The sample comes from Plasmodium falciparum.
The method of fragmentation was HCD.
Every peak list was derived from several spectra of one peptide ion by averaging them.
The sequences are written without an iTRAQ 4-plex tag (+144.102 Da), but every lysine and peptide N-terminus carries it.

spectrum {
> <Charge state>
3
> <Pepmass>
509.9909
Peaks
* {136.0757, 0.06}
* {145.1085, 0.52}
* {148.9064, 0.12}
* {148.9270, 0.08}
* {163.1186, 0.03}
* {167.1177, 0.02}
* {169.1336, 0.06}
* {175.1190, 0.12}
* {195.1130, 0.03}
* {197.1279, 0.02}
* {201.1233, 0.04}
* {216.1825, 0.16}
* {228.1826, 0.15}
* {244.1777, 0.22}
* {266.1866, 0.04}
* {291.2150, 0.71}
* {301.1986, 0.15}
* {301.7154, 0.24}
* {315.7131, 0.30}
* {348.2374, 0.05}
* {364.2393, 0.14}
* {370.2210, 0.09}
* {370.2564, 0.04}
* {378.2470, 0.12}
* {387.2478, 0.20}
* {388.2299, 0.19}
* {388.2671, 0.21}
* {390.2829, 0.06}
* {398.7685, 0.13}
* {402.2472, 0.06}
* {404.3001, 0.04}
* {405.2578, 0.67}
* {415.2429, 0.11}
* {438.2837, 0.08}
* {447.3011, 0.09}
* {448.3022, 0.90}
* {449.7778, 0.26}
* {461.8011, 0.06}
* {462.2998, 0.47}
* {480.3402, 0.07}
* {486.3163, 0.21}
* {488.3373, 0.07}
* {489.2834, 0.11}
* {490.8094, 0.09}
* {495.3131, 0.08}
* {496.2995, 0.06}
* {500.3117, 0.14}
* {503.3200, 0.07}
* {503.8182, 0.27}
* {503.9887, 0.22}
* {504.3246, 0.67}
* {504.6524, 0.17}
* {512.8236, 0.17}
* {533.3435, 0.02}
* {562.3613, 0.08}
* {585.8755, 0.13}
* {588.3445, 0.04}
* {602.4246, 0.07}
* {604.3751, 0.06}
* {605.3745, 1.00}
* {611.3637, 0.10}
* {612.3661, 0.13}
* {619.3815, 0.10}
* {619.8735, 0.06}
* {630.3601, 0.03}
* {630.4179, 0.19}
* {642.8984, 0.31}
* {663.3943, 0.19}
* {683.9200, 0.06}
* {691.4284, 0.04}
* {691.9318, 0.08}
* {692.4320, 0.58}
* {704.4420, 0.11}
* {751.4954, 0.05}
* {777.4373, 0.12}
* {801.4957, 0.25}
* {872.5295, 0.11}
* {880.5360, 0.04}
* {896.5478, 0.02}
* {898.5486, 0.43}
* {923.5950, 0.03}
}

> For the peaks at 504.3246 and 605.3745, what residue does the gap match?
The observed gap, 101.0499, agrees with the residue mass of threonine (T), 101.0477.

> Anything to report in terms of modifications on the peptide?
None.

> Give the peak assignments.
145.1085 [cleaved tag], 167.1177 [internal PP-28], 169.1336 [internal PV-28], 195.1130 [internal PP], 197.1279 [internal PV], 201.1233 [internal VT], 216.1825 [a1], 244.1777 [b1], 291.2150 [y1], 315.7131 [b3(2+)], 364.2393 [b4(2+)], 370.2564 [internal KP], 387.2478 [y2-18], 388.2299 [y2-17], 405.2578 [y2], 449.7778 [y7(2+)], 462.2998 [b6(2+)], 486.3163 [y3-18], 503.8182 [b7-18(2+)], 503.9887 [precursor-18(3+)], 504.3246 [y3], 512.8236 [b7(2+)], 562.3613 [b8(2+)], 585.8755 [y8(2+)], 588.3445 [y4-17], 602.4246 [a3], 605.3745 [y4], 619.3815 [b9(2+)], 619.8735 [b9(2+)+i], 630.4179 [b3], 642.8984 [y9(2+)], 704.4420 [y5], 801.4957 [y6], 880.5360 [y7-18], 898.5486 [y7], 923.5950 [b6]

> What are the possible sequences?
VNKPPVTVNK, probability 99%

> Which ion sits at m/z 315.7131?
mz=315.7131; ion=b3(2+); description=the first 3 residues (VNK), charge 2+

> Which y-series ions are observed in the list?
y1, y2, y3, y4, y5, y6, y7, y8 and y9.

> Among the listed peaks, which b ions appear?
b1, b3, b4, b6, b7, b8 and b9.